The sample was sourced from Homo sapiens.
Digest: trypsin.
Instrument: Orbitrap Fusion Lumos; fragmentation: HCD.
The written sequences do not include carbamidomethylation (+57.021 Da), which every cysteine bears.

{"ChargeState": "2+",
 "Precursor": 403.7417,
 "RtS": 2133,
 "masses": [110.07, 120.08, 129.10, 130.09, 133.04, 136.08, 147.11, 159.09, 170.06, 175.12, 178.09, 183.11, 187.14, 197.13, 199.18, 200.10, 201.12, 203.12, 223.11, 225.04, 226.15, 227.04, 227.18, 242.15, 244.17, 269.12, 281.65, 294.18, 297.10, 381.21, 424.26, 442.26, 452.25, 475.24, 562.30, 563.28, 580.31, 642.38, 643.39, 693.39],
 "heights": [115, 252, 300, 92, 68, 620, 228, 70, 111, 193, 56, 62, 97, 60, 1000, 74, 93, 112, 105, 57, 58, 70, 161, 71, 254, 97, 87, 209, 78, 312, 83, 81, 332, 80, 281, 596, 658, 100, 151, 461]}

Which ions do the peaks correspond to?
147.11 -> y1 +K, 294.18 -> y2 +F, 381.21 -> y3 +S, 452.25 -> y4 +A, 580.31 -> y5 +Q, 693.39 -> y6 +L, 227.18 -> b2 +LL, 129.10 -> y1-H2O, 130.09 -> y1-NH3, 562.30 -> y5-H2O, 563.28 -> y5-NH3, 281.65 -> y5-H2O(2+), 199.18 -> a2, 200.10 -> int. QA, 242.15 -> int. LQ, 120.08 -> F immonium

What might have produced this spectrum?
* LLQASFK (prob. 0.99)

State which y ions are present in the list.
y1, y2, y3, y4, y5 and y6.

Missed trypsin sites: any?
The peptide contains none.

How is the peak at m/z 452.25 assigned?
It is y4 at m/z 452.25: the last 4 residues (ASFK), charge 1+.